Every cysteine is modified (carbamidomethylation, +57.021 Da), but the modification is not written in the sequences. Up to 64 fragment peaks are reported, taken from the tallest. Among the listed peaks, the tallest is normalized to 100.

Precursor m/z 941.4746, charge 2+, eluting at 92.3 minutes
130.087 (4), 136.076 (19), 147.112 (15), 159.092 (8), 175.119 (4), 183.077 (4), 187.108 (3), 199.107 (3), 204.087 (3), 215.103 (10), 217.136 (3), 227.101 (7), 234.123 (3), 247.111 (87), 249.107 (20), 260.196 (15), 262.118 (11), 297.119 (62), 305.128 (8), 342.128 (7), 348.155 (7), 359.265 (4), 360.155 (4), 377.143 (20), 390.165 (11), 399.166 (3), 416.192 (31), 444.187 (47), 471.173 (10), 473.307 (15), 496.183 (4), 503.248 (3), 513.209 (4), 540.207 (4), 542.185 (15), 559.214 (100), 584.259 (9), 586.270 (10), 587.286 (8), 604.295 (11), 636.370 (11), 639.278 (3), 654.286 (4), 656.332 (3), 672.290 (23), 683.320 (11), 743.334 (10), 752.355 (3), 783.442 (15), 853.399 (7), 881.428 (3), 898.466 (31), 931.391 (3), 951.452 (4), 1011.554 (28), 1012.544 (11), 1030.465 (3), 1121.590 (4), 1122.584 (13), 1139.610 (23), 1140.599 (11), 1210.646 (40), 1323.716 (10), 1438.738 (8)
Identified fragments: 147.112: y1 +K | 260.196: y2 +L | 359.265: y3 +V | 473.307: y4 +N | 636.370: y5 +Y | 783.442: y6 +F | 898.466: y7 +D | 1011.554: y8 +L | 1139.610: y9 +Q | 1210.646: y10 +A | 1323.716: y11 +L | 183.077: b2 +[Gln->pyro-Glu]-QA | 297.119: b3 +N | 444.187: b4 +F | 559.214: b5 +D | 672.290: b6 +L | 743.334: b7 +A | 130.087: y1-NH3 | 1121.590: y9-H2O | 1122.584: y9-NH3 | 542.185: b5-NH3 | 654.286: b6-H2O | 416.192: a4 | 234.123: internal-NF-CO | 262.118: internal-NF | 377.143: internal-NFD | 540.207: internal-DFYN | 136.076: imm(Y)
Putative IDs: {"[Gln->pyro-Glu]-QANFDLAQLDFYNVLK": 0.99}
Modifications: cyclisation to pyroglutamate on the N-terminus | Formula: C88H128N20O26 | Error: +2.0 ppm | Matched intensity: 64% | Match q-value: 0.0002 | Protein match: J domain-containing protein (PSYICH_LOCUS8408, A0A9P0GAP4) | Species: Psylliodes chrysocephalus | Residues the ladder does not order: Q1-A2

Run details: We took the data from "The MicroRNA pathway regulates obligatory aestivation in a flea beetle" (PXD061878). Sample organism: Psylliodes chrysocephalus. The sample: material: whole body, adult females (pool of 4). Protein cleavage by trypsin. Recorded with HCD fragmentation (instrument: Q Exactive).